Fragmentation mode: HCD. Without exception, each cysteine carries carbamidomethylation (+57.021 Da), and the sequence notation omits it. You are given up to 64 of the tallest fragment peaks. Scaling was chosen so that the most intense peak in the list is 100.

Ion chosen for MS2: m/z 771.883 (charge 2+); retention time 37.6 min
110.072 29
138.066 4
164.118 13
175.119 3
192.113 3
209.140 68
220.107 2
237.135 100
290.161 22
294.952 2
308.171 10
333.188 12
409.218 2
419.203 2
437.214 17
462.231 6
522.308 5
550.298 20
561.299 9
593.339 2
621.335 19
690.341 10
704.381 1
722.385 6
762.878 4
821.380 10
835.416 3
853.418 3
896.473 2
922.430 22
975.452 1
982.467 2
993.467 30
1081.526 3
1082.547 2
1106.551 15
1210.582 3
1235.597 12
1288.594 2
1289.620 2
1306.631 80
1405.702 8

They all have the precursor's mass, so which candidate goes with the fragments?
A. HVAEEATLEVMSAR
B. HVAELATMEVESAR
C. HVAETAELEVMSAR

HVAELATMEVESAR, choice B.

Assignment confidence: 99%
Annotated peaks: {"110.072": "imm(H)", "175.119": "y1", "209.140": "a2", "237.135": "b2", "290.161": "b3-H2O", "308.171": "b3", "333.188": "y3", "409.218": "a4", "419.203": "b4-H2O", "437.214": "b4", "462.231": "y4", "550.298": "b5", "561.299": "y5", "593.339": "a6", "621.335": "b6", "690.341": "y6", "722.385": "b7", "762.878": "p-H2O(2+)", "821.380": "y7", "835.416": "b8-H2O", "853.418": "b8", "922.430": "y8", "975.452": "y9-H2O", "982.467": "b9", "993.467": "y9", "1081.526": "b10", "1106.551": "y10", "1210.582": "b11", "1235.597": "y11", "1306.631": "y12", "1405.702": "y13"}